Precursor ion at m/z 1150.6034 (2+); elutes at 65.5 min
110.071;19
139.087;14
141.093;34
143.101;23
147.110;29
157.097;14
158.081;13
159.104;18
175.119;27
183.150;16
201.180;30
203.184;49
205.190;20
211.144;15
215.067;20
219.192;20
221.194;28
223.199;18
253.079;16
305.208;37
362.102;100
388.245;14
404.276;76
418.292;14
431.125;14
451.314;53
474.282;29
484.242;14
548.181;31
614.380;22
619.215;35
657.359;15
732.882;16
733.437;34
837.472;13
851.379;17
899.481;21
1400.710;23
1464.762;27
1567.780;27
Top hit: [iTRAQ8plex]-VITDPEELEAPNVDWLR
Estimated confidence: 0.90
Modified residues: an iTRAQ 8-plex tag on the N-terminus | Calculated monoisotopic mass: 2299.2003 Da | Bond coverage: 5 of 16 | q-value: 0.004 | Observed mass: 2299.192 Da | Order taken from the database: I2-D4, P5-A10, P11-D14, W15-L16
Assigned peaks:
110.071;19 "unassigned"
139.087;14 "unassigned"
141.093;34 "unassigned"
143.101;23 "unassigned"
147.110;29 "unassigned"
157.097;14 "unassigned"
158.081;13 "unassigned"
159.104;18 "unassigned"
175.119;27 "y1"
183.150;16 "unassigned"
201.180;30 "unassigned"
203.184;49 "unassigned"
205.190;20 "unassigned"
211.144;15 "unassigned"
215.067;20 "unassigned"
219.192;20 "unassigned"
221.194;28 "unassigned"
223.199;18 "unassigned"
253.079;16 "unassigned"
305.208;37 "unassigned"
362.102;100 "unassigned"
388.245;14 "unassigned"
404.276;76 "b1"
418.292;14 "unassigned"
431.125;14 "unassigned"
451.314;53 "unassigned"
474.282;29 "y3"
484.242;14 "unassigned"
548.181;31 "unassigned"
614.380;22 "unassigned"
619.215;35 "unassigned"
657.359;15 "unassigned"
732.882;16 "unassigned"
733.437;34 "b4"
837.472;13 "unassigned"
851.379;17 "unassigned"
899.481;21 "y7"
1400.710;23 "unassigned"
1464.762;27 "unassigned"
1567.780;27 "y13"

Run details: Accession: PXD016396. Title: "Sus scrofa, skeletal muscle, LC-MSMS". This sample is of Sus scrofa domesticus origin. Experimental condition: run type: fraction series; strain: Duroc x Landrace x Large White crossbred; material: longissimus dorsi skeletal muscle; multiplexed diets: control (1.31% lysine), lysine deficiency (0.83% lysine), lysine rescue, pooled reference; fraction: 12. Proteins were digested with trypsin. Spectra from Orbitrap Fusion, fragmentation method HCD.